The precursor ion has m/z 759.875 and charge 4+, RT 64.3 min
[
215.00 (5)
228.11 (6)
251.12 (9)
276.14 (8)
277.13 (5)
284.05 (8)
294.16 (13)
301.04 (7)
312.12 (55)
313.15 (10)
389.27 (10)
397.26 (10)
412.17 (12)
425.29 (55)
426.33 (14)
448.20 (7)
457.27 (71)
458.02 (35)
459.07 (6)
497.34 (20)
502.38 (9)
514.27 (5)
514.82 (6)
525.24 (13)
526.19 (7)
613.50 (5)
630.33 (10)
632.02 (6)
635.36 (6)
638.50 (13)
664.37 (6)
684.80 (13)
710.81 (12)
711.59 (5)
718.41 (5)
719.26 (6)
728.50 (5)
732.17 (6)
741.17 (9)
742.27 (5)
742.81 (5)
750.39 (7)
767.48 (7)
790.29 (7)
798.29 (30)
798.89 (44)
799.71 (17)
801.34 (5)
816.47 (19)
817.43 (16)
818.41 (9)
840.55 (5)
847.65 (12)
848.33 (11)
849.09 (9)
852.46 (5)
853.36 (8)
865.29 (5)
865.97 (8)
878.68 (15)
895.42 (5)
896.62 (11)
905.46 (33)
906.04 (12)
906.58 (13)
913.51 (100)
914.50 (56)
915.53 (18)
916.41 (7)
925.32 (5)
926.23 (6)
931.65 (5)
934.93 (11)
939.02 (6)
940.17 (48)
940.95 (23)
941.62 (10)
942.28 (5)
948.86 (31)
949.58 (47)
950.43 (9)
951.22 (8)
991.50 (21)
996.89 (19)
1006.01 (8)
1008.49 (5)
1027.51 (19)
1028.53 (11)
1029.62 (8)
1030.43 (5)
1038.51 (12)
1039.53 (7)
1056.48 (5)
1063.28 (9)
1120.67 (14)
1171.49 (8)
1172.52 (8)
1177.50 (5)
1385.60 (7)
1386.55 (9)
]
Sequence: SSHLPLTEYDHSLDVDSLNPGEQILEK
Probability correct: 0.99
Could also be: none
Molecular formula: C132H206N34O48; Calculated monoisotopic mass: 3035.4724 Da; Intensity explained: 46%; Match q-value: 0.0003
Peak identities: 913.51 (y8+), 457.27 (y8++), 914.50 (y8+ M+1), 425.29 (b4+), 312.12 (b3+), 940.17 (b17-H2O++), 905.46 (b16++), 948.86 (b17++), 798.29 (b14++), 1027.51 (y9+), 816.47 (y7+), 426.33 (b4+ M+1), 684.80 (b12++), 294.16 (b3-H2O+), 630.33 (y5+), 397.26 (a4+), 389.27 (y3+), 741.17 (b13++ or b20+++), 502.38 (y4+), 284.05 (a3+), 276.14 (y2+), 635.36 (b6+), 895.42 (y8-H2O+), 514.27 (y9++), 718.41 (b7-H2O+)

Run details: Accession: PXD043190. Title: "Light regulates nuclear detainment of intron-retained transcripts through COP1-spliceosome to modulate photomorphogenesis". Sample source (organism): Arabidopsis thaliana. Experimental condition: genotype: DCS6 overexpression (YFP tag); treatment: immunoprecipitation bait DCS6 (YFP tag). The proteins underwent trypsin digestion. The fragmentation method was HCD, and the measurements were made on Orbitrap Fusion. Low-resolution MS/MS; allow 0.5 m/z on fragment masses.